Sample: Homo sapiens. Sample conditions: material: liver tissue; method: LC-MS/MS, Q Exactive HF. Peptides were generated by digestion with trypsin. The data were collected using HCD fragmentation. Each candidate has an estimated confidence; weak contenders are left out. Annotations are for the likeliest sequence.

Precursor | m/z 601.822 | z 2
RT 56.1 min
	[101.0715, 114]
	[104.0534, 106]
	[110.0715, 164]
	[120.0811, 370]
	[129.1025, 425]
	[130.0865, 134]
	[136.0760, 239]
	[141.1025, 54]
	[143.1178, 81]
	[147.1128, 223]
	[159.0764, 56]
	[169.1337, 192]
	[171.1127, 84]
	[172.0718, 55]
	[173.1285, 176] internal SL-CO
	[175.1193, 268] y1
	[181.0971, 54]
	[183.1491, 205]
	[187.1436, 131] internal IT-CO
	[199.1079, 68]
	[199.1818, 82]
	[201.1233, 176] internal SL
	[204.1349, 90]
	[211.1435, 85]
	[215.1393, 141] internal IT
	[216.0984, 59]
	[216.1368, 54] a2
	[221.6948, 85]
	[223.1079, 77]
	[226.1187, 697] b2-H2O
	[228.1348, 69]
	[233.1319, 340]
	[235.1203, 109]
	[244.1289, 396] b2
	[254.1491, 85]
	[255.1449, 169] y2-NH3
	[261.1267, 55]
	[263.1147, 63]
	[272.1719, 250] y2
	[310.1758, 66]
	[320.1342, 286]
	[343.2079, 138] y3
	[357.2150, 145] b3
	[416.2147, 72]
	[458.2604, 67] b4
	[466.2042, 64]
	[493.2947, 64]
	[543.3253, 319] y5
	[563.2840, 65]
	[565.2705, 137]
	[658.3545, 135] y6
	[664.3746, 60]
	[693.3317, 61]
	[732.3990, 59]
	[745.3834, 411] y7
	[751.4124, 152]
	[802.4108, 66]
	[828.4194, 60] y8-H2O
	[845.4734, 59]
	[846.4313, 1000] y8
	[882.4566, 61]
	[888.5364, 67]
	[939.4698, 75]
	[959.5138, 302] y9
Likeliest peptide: [Carbamyl]-SIITSDSLAPR 99%
Modifications: carbamylation on the N-terminus
Chemical formula: C50H87N15O19
Calculated mass: 1201.6303 Da
Bond coverage: 8 of 10
Protein's organism: Homo sapiens
Order not fixed by the main ion series: S1-I2, S7-L8